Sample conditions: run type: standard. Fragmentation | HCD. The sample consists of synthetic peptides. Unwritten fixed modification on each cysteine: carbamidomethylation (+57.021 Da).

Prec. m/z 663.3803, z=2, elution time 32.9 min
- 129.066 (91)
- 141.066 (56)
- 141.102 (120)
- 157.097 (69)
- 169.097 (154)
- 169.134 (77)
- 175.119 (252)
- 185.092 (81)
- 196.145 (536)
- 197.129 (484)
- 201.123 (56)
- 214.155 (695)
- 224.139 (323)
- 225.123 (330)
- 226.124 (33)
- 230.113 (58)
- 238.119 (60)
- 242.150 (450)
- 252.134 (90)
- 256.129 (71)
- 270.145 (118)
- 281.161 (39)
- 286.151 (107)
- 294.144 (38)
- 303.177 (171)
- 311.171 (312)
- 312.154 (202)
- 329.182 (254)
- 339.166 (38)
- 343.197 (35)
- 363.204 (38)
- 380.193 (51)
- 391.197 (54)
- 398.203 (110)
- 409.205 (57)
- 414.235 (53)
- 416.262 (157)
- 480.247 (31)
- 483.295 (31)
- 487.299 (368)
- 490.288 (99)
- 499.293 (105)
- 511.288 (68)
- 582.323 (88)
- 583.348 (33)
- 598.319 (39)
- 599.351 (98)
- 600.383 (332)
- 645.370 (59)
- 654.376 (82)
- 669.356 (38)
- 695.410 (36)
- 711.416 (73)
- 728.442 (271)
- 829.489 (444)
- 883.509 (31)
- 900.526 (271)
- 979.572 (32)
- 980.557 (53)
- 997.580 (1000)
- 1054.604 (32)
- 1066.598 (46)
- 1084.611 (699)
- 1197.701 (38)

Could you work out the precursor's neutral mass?
It is 1324.746 Da, since (m/z − 1.00728) × 2 gives that value.

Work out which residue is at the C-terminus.
R, arginine.

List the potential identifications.
QLSPATQLAIQR (confidence 0.99)

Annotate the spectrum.
997.580 [y9], 1084.611 [y10], 214.155 [a2], 242.150 [b2], 829.489 [y7], 487.299 [y4], 600.383 [y5], 225.123 [b2-NH3], 224.139 [b2-H2O], 311.171 [b3-H2O], 728.442 [y6], 900.526 [y8], 329.182 [b3], 175.119 [y1], 312.154 [b3-NH3], 303.177 [y2], 416.262 [y3], 169.097 [int. PA], 141.102 [int. PA-CO], 270.145 [int. PAT], 398.203 [int. PATQ], 286.151 [y2-NH3], 499.293 [y9++], 490.288 [y9-H2O++], 599.351 [y11++], 252.134 [int. PAT-H2O], 582.323 [int. PATQLA], 654.376 [p-H2O++], 185.092 [int. SP], 711.416 [y6-NH3], 256.129 [int. SPA], 157.097 [int. SP-CO], 511.288 [int. PATQL], 238.119 [int. SPA-H2O], 230.113 [int. TQ], 409.205 [b4-NH3], 201.123 [int. LS], 414.235 [int. ATQL], 980.557 [y9-NH3], 1066.598 [y10-H2O], 598.319 [b6], 1197.701 [y11], 343.197 [int. TQL], 226.124 [b2-NH3 13C], 979.572 [y9-H2O], 480.247 [b5-NH3]

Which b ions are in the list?
b2, b3 and b6.